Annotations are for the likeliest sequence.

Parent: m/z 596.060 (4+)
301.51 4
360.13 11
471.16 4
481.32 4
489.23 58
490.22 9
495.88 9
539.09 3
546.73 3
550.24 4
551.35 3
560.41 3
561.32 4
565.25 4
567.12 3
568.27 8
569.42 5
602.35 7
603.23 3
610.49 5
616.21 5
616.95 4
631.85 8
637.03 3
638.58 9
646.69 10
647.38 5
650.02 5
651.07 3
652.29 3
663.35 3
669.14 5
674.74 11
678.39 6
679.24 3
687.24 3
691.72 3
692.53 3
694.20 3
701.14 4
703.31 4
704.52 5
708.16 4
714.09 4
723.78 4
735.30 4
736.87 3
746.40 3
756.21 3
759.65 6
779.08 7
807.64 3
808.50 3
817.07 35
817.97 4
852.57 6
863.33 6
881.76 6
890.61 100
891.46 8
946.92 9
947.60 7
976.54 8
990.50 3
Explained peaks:
360.13 → y3
489.23 → y4
490.22 → y4 iso1
565.25 → b5
602.35 → y5
603.23 → y5 iso1
631.85 → b16^3
674.74 → b17^3
678.39 → b6
679.24 → b6 iso1
817.07 → b14^2
890.61 → b15^2
946.92 → b16^2
Candidate peptides:
1. KLPEPLFTNDKYADFIEANR (very high)
Calculated monoisotopic mass: 2380.2063 Da | Cleavages seen: 6 of 19 | Observed mass: 2380.211 Da

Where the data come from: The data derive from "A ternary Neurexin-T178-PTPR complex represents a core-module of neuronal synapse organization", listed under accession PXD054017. Species in the dataset: Mus musculus and Rattus norvegicus. The sample: material: brain membrane fraction; treatment: affinity purification with anti-TAFA1; method: Orbitrap Elite, CID top10. The protease here was trypsin. The fragmentation method was CID. Fragment m/z values are accurate only to about 0.5.